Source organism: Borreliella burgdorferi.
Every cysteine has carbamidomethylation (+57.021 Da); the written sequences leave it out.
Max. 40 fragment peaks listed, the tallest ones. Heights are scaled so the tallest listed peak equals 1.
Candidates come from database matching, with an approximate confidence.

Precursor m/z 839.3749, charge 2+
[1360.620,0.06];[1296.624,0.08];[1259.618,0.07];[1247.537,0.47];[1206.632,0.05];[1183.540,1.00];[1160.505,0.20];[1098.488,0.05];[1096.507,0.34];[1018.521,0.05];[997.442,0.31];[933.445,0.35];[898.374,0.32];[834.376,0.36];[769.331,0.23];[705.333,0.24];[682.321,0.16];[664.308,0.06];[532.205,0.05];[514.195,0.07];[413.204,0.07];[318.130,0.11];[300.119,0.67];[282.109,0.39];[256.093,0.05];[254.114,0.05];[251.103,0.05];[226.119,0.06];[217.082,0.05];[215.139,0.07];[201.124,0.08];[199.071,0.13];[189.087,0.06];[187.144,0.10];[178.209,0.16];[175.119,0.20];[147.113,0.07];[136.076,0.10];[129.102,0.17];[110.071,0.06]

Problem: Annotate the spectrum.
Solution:
y10-CH4SO+	1183.540
b3-H2O+	300.119
y10+	1247.537
y7-CH4SO+	834.376
y8-CH4SO+	933.445
y9-CH4SO+	1096.507
y7+	898.374
y8+	997.442
y6-CH4SO+	705.333
y6+	769.331
y1+	175.119
y9+	1160.505
b2-H2O+	199.071
b3+	318.130
int(TI-CO)	187.144
imm Y	136.076
y11-CH4SO+	1296.624
int(IS)	201.124
b4-H2O+	413.204
int(TI)	215.139
y11+	1360.620
a2+	189.087
b2+	217.082
int(SY)	251.103

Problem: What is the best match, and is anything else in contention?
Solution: DTTISYVEGM[Oxidation]QFDR
Confidence: 0.99